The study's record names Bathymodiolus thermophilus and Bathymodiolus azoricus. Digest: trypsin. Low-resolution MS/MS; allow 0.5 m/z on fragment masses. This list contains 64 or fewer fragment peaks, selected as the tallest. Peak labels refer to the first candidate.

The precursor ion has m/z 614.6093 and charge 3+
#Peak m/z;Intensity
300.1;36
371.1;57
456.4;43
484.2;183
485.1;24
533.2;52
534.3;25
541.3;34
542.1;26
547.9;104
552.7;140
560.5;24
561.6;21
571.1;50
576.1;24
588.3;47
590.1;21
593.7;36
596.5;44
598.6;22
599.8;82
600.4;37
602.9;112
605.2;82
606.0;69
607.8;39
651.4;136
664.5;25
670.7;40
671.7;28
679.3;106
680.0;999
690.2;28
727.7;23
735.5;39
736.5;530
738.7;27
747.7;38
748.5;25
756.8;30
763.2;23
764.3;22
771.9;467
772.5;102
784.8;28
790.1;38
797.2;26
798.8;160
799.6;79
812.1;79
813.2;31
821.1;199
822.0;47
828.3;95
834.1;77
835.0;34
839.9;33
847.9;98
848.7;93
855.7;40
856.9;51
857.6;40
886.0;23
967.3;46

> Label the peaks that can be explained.
| m/z | ion |
|---|---|
| 607.8 | y9^2 |
| 651.4 | y10^2 +S |
| 680.0 | y11^2 +G |
| 736.5 | y12^2 +I |
| 771.9 | y13^2 +A |
| 828.3 | y14^2 +I |
| 552.7 | y14^3 |
| 886.0 | y15^2 +D |
| 300.1 | b3 +ADI |
| 371.1 | b4 +A |
| 484.2 | b5 +I |
| 541.3 | b6 +G |
| 679.3 | b13^2 |

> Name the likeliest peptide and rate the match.
* ADIAIGSFENHSDYM(+15.99)R, 99%

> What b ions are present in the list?
b3, b4, b5, b6 and b13.